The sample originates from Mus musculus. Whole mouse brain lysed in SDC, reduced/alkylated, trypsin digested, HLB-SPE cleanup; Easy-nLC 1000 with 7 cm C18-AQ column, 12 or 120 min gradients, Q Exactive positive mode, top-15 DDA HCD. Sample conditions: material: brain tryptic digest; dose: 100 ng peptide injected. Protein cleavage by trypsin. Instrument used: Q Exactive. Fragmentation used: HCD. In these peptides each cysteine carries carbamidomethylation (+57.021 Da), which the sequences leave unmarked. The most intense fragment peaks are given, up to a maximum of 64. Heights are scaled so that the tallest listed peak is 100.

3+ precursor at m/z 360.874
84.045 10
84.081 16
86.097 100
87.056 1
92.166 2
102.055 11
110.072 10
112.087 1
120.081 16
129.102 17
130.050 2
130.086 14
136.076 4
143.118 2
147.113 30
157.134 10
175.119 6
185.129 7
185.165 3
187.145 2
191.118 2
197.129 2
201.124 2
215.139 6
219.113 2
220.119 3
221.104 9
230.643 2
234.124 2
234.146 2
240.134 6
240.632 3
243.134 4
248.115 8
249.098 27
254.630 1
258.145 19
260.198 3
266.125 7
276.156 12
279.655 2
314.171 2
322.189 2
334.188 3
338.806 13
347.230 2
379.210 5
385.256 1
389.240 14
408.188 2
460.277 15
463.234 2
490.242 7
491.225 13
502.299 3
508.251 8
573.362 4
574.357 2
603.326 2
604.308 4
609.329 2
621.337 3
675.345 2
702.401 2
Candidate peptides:
1) QHIELALEK (0.99)
Modifications: none | Explained intensity: 79% | Bond coverage: 7 of 8 | From protein: MICOS complex subunit Mic60 (Immt, Q8CAQ8) | Precursor neutral mass: 1079.600 Da | Order taken from the database: Q1-H2
Peak identities:
84.045  imm. E-H2O
84.081  imm. K-NH3
86.097  imm. L/I
102.055  imm. E
110.072  imm. H
129.102  y1-H2O
130.086  y1-NH3
147.113  y1
157.134  int(LA-CO)
185.129  int(LA)
215.139  int(IE-CO)
230.643  y4++
243.134  int(IE)
248.115  b2-H2O
249.098  b2-NH3
254.630  b4++
258.145  y2-H2O
266.125  b2
276.156  y2
314.171  int(ELA)
379.210  b3
389.240  y3
460.277  y4
490.242  b4-H2O
491.225  b4-NH3
508.251  b4
573.362  y5
603.326  b5-H2O
604.308  b5-NH3
621.337  b5
675.345  b6-NH3
702.401  y6